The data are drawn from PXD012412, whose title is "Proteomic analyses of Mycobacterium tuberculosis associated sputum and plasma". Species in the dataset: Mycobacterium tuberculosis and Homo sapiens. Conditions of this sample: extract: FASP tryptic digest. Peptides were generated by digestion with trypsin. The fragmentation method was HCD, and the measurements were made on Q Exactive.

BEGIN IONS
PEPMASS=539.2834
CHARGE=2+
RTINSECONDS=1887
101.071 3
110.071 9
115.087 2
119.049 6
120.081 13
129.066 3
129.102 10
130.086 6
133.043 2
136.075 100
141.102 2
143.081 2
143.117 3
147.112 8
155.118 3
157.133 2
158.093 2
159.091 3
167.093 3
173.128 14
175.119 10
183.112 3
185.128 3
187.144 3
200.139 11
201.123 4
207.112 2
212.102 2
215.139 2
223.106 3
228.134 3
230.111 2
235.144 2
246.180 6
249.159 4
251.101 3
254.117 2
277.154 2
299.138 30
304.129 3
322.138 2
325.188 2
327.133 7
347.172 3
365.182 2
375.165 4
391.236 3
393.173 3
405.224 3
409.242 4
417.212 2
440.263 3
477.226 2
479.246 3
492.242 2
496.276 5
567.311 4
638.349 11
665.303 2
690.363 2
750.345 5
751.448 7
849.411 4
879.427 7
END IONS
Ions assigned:
- y1+ +K, 147.112
- y2+ +V, 246.180
- y3+ +Y, 409.242
- y4+ +S, 496.276
- y5+ +A, 567.311
- y6+ +A, 638.349
- b2+ +YY, 327.133
- y1-H2O+, 129.102
- y1-NH3+, 130.086
- y3-H2O+, 391.236
- y4-NH3+, 479.246
- a2+, 299.138
- int. AA-CO, 115.087
- int. AA, 143.081
- int. IA-CO, 157.133
- int. IA, 185.128
- int. AAS-H2O, 212.102
- int. SY-CO, 223.106
- int. AAS, 230.111
- int. YI-CO, 249.159
- int. SY, 251.101
- int. YI, 277.154
- int. ASY-H2O, 304.129
- int. ASY, 322.138
- int. AASY, 393.173
- Y immonium, 136.075
Putative peptide: YYIAASYVK [high, 99%]
Mods: none | Calculated mass: 1076.5542 Da | Intensity explained: 60% | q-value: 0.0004 | Source protein: Gamma-glutamyl hydrolase (GGH, Q92820) | Protein positions: 54-62 | Species: Homo sapiens | Neutral mass: 1076.552 Da